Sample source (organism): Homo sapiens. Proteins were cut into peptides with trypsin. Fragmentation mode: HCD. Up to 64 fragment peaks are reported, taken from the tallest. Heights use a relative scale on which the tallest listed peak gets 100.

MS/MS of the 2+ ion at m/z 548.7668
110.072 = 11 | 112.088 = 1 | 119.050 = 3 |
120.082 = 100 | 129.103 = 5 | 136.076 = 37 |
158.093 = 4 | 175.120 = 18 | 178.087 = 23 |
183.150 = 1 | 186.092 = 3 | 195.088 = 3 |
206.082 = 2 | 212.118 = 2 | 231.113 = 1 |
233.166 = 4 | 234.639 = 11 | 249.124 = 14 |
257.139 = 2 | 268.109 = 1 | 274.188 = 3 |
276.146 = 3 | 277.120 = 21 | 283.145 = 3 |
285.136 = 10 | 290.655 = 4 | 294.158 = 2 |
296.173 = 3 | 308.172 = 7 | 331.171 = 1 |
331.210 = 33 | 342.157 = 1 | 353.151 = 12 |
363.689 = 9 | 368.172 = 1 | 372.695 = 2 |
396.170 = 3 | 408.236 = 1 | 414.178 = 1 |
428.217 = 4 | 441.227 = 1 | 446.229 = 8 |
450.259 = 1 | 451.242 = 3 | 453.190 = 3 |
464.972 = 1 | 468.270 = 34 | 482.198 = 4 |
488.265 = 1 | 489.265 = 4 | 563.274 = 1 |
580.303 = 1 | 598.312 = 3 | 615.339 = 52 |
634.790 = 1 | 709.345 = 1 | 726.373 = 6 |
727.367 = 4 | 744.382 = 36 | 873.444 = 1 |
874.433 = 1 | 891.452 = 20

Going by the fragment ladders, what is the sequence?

The precursor m/z of 548.7668 at charge 2+ translates to a neutral mass of 1095.519 Da.

y ions in order from the C-terminus, measured from water plus a proton (19.018):
y1 175.120: +156.102 = R
y2 274.188: +99.068 = V
y3 331.210: +57.022 = G
y4 468.270: +137.060 = H
y5 615.339: +147.069 = F
y6 744.382: +129.043 = E
y7 891.452: +147.070 = F
Step from the final y ion to the whole peptide (MH+): 205.07 = Y with the terminal +42.01

b series, N-terminal end first, starting from the mass of a proton (1.007):
b1 206.082: +205.075 = Y with the terminal +42.01
b2 353.151: +147.069 = F
b3 482.198: +129.047 = E

Peptide matched to the spectrum: (ac)-YFEFHGVR, computed mass 1095.514 Da.

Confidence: almost certain, 99%
Peak assignments: [(175.120, "y(1)"), (274.188, "y(2)"), (331.210, "y(3)"), (468.270, "y(4)"), (234.639, "y(4)^2"), (615.339, "y(5)"), (308.172, "y(5)^2"), (744.382, "y(6)"), (372.695, "y(6)^2"), (891.452, "y(7)"), (446.229, "y(7)^2"), (206.082, "b(1)"), (353.151, "b(2)"), (482.198, "b(3)"), (158.093, "y(1)-NH3"), (450.259, "y(4)-H2O"), (451.242, "y(4)-NH3"), (598.312, "y(5)-NH3"), (726.373, "y(6)-H2O"), (363.689, "y(6)-H2O^2"), (873.444, "y(7)-H2O"), (874.433, "y(7)-NH3"), (178.087, "a(1)"), (195.088, "HG internal"), (249.124, "FE-CO internal"), (257.139, "FH-CO internal"), (277.120, "FE internal"), (285.136, "FH internal"), (294.158, "HGV internal"), (342.157, "FHG internal"), (396.170, "EFH-H2O internal"), (414.178, "EFH internal"), (441.227, "FHGV internal"), (110.072, "immonium H"), (112.088, "immonium R-NH3"), (120.082, "immonium F"), (136.076, "immonium Y")]